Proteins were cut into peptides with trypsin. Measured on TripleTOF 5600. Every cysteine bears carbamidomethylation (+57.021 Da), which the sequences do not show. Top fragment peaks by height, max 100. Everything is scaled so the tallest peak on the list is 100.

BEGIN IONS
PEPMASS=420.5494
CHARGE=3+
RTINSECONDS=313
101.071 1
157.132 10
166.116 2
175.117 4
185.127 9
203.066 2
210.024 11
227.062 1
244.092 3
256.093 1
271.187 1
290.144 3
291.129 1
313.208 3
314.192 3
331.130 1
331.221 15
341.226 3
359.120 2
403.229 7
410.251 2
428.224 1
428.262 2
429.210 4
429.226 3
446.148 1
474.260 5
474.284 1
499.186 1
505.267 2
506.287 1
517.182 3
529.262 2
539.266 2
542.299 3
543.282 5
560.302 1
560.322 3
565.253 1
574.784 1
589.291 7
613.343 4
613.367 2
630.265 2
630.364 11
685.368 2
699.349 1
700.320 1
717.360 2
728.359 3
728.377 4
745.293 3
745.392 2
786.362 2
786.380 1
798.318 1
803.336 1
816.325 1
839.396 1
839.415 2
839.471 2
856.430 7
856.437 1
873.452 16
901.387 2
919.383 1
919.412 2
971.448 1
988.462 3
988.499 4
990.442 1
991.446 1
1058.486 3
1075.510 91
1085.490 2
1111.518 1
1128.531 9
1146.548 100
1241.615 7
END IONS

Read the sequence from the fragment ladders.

The neutral mass calculated from the precursor m/z 420.5494 and charge 3+ is 1258.626 Da.

y series, C-terminal end first, starting from the mass of water plus a proton (19.018):
y1 175.117: +156.099 = R
y2 331.221: +156.104 = R
y? 630.364: +299.143 = a gap, not read here
y? 745.392: +115.028 = D
y? 873.452: +128.060 = Q
y? 988.462: +115.010 = D
y? 1075.510: +87.048 = S
y? 1146.548: +71.038 = A
Beyond the last y ion, up to the whole peptide (MH+): 113.09 = L/I

b series, reading in from the N-terminus, initial value a proton (1.007):
b2 185.127: +184.120 = a gap that could be A + L/I
b? 630.265: +445.138 = a gap, not read here

Reading, N- to C-terminus: LASDQD<gap 299.143>RR (unresolved stretches are given as masses). L is written for L/I.

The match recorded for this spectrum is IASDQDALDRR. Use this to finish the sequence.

299.143: ALD, 299.148 by calculation
Whole peptide: calculated 1258.627 Da, measured 1258.626.

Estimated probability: 0.99
Interpreted peaks: immonium Q = 101.07, a2 = 157.13, y2++ = 166.12, y1 = 175.12, b2 = 185.13, internal SD = 203.07, internal DQ = 244.09, y2-H2O = 313.21, y2-NH3 = 314.19, y2 = 331.22, internal DQD = 359.12, y7-H2O++ = 428.22, y3-NH3 = 429.23, internal SDQD = 446.15, y9-H2O++ = 529.26, y4-NH3 = 542.30, y5-NH3 = 613.34, b6 = 630.27, y5 = 630.36, y6-NH3 = 728.38, y6 = 745.39, y7-NH3 = 856.43, y7 = 873.45, y8-NH3 = 971.45, y8 = 988.46, y9-NH3 = 1058.49, y9 = 1075.51, y10-H2O = 1128.53, y10 = 1146.55